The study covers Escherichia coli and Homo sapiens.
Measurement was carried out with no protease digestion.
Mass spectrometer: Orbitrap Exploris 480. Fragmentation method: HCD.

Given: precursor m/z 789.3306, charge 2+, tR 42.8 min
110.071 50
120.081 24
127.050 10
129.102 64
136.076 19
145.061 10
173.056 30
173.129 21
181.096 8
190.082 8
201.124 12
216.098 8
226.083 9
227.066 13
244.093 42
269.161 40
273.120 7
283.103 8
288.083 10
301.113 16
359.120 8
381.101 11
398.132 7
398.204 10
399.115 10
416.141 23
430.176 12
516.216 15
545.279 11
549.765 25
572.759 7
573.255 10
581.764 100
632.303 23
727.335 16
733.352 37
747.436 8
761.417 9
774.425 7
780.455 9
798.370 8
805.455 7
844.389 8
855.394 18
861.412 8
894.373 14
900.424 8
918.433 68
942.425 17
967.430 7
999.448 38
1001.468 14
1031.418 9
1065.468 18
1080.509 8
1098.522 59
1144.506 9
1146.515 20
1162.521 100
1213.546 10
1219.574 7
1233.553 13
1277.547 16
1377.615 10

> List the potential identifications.
GDQDPM(+15.99)GQTSFEHL 99%

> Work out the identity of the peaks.
110.07  immonium H
120.08  immonium F
145.06  a2
173.06  b2
216.10  int DQ-CO
244.09  int DQ
269.16  y2
273.12  a3
283.10  b3-H2O
301.11  b3
359.12  int DQD
398.13  b4-H2O
398.20  y3
399.12  b4-NH3
416.14  b4
430.18  int PM(+15.99)GQ
549.77  y10-CH4SO 2+
572.76  y10-H2O 2+
573.26  y10-NH3 2+
581.76  y10 2+
632.30  y5
733.35  y6
844.39  y7-NH3
861.41  y7
900.42  y8-H2O
918.43  y8
1001.47  y9-CH4SO
1065.47  y9
1098.52  y10-CH4SO
1144.51  y10-H2O
1162.52  y10
1213.55  y11-CH4SO
1277.55  y11

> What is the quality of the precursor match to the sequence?
Theory gives m/z 789.3305; the error is then +0.2 ppm.

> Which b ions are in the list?
b2, b3 and b4.

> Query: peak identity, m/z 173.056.
The identity of the m/z 173.056 peak is b2: the first 2 residues (GD), charge 1+.

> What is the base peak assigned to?
Peak m/z 581.764 -> y10 2+: the last 10 residues (PMGQTSFEHL), charge 2+.